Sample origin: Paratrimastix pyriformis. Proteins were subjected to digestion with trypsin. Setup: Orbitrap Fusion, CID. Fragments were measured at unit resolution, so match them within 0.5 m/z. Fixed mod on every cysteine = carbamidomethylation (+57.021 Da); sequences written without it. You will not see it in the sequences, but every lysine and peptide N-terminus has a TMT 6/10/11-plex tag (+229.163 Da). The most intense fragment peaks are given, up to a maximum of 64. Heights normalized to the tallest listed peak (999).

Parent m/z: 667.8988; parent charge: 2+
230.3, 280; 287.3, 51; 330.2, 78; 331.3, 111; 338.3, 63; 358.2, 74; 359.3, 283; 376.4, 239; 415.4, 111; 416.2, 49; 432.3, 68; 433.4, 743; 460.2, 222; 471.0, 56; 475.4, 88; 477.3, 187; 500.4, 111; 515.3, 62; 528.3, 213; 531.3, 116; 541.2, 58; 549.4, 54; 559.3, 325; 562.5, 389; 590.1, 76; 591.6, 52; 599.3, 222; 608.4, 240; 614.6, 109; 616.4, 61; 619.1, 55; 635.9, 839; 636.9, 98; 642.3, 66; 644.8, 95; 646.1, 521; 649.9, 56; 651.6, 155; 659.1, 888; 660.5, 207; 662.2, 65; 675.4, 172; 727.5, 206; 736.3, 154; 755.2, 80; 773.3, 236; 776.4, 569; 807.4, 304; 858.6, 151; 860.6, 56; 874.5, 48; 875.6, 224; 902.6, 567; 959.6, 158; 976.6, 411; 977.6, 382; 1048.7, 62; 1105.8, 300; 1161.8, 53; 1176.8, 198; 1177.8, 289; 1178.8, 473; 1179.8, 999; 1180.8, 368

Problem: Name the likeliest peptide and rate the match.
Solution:
#1 GAGLAQMTK: 99%

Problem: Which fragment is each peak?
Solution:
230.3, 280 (?); 287.3, 51 (b1); 330.2, 78 (a2); 331.3, 111 (?); 338.3, 63 (?); 358.2, 74 (?); 359.3, 283 (y1-NH3); 376.4, 239 (y1); 415.4, 111 (b3); 416.2, 49 (?); 432.3, 68 (?); 433.4, 743 (?); 460.2, 222 (y2-NH3); 471.0, 56 (?); 475.4, 88 (?); 477.3, 187 (y2); 500.4, 111 (a4); 515.3, 62 (?); 528.3, 213 (b4); 531.3, 116 (?); 541.2, 58 (?); 549.4, 54 (?); 559.3, 325 (?); 562.5, 389 (?); 590.1, 76 (?); 591.6, 52 (?); 599.3, 222 (b5); 608.4, 240 (y3); 614.6, 109 (?); 616.4, 61 (?); 619.1, 55 (?); 635.9, 839 (?); 636.9, 98 (?); 642.3, 66 (?); 644.8, 95 (?); 646.1, 521 (?); 649.9, 56 (?); 651.6, 155 (?); 659.1, 888 (p-H2O^2+); 660.5, 207 (?); 662.2, 65 (?); 675.4, 172 (?); 727.5, 206 (b6); 736.3, 154 (y4); 755.2, 80 (?); 773.3, 236 (?); 776.4, 569 (?); 807.4, 304 (y5); 858.6, 151 (b7); 860.6, 56 (?); 874.5, 48 (?); 875.6, 224 (?); 902.6, 567 (?); 959.6, 158 (b8 or y7-H2O); 976.6, 411 (?); 977.6, 382 (y7); 1048.7, 62 (y8); 1105.8, 300 (?); 1161.8, 53 (?); 1176.8, 198 (?); 1177.8, 289 (?); 1178.8, 473 (?); 1179.8, 999 (?); 1180.8, 368 (?)